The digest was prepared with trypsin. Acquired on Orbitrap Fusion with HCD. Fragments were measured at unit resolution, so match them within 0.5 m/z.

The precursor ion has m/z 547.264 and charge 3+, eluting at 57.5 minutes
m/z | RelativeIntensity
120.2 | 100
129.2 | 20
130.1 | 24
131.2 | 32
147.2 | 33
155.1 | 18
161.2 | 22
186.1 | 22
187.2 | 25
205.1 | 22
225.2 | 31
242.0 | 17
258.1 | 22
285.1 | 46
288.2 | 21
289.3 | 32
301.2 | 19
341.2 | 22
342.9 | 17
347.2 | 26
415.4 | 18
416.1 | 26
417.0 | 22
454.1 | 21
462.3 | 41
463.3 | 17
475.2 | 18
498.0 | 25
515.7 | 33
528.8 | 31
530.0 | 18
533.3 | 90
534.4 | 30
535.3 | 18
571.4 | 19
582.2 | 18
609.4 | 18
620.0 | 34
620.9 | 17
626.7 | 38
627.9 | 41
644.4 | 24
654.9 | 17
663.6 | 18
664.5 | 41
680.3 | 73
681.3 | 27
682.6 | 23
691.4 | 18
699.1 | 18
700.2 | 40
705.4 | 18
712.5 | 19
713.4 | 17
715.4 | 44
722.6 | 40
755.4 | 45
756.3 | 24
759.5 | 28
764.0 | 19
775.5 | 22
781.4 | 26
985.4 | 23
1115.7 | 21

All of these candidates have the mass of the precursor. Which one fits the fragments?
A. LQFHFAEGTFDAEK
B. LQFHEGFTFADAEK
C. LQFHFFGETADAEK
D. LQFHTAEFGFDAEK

The answer is B, LQFHEGFTFADAEK. A count of matched b and y ions gives 9 for A, 14 for B, 9 for C and 9 for D.

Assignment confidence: confident
Explained peaks:
147.2	y1
347.2	y3
462.3	y4
533.3	y5
680.3	y6
781.4	y7
985.4	y9
626.7	y11++
700.2	y12++
764.0	y13++
712.5	b6
225.2	b2-NH3
120.2	imm. F
463.3	y4 13C
534.4	y5 13C
681.3	y6 13C